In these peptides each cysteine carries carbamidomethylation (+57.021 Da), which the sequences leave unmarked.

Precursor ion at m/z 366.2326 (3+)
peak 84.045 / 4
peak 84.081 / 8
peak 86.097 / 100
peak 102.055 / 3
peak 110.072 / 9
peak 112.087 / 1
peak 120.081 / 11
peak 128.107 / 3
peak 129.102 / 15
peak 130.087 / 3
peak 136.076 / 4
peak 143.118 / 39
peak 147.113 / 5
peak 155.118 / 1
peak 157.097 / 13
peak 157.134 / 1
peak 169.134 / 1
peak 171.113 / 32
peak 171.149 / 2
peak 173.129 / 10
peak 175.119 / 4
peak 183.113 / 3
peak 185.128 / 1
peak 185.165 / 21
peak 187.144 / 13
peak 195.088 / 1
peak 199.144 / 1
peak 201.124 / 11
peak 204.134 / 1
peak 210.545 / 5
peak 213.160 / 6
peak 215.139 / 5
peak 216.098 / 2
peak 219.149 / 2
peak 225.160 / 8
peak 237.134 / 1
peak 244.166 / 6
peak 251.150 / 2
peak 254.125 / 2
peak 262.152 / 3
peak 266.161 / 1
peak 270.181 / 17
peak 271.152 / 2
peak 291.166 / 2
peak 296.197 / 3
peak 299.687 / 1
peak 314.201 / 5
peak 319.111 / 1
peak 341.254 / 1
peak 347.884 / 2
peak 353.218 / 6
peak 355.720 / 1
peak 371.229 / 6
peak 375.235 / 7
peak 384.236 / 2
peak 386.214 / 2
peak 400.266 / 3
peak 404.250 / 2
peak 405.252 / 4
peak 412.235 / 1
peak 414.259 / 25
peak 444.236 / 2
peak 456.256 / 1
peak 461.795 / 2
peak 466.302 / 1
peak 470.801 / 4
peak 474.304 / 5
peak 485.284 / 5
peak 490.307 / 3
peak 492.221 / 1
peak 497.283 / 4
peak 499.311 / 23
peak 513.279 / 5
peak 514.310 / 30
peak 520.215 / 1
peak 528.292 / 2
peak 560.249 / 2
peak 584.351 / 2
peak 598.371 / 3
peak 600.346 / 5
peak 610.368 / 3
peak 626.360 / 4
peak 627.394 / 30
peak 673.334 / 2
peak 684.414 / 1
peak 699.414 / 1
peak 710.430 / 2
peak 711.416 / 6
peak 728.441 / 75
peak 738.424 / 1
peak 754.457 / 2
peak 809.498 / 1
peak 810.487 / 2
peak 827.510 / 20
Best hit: VGLVTLNRPK, very strong
PTMs: none | Formula: C49H89N15O13 | Monoisotopic mass: 1095.6764 Da | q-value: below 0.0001 | From protein: enoyl-CoA hydratase (H16_A3307, Q0K6J5) | Position in protein: 14-23
Annotation: {"86.097": "immonium L/I", "728.441": "y6", "143.118": "internal-GL-CO", "171.113": "internal-GL", "514.310": "y4", "627.394": "y5", "414.259": "y7²⁺", "499.311": "y9²⁺", "185.165": "internal-LV-CO", "827.510": "y7", "270.181": "b3", "129.102": "a2", "157.097": "b2", "187.144": "internal-TL-CO", "201.124": "internal-VT", "173.129": "internal-VT-CO", "84.081": "immonium K-NH3", "213.160": "internal-LV", "244.166": "y2", "711.416": "y6-NH3", "371.229": "internal-GLVT", "215.139": "internal-TL", "314.201": "y5²⁺", "485.284": "internal-TLNR", "147.113": "y1", "405.252": "y7-H2O²⁺", "470.801": "y8²⁺", "497.283": "y4-NH3", "400.266": "y3", "490.307": "y9-H2O²⁺", "130.087": "y1-NH3", "183.113": "internal-VT-H2O", "610.368": "y5-NH3", "271.152": "internal-NR", "810.487": "y7-NH3", "710.430": "y6-H2O", "461.795": "y8-H2O²⁺", "384.236": "internal-LNR", "809.498": "y7-H2O", "355.720": "y6-H2O²⁺", "112.087": "immonium R-NH3"}

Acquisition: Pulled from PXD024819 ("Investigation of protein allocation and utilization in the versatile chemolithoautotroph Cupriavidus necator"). The sample originates from Cupriavidus necator H16. Sample details: strain: H16 (DSM 428); genome: GCA_000009285.2; material: whole cells; setting: chemostat steady state; medium: minimal medium, ammonium limitation (fructose carbon source); dilution rate: 0.25 per hour. Digested with trypsin. The measurements used Q Exactive HF as the mass spectrometer and HCD for fragmentation.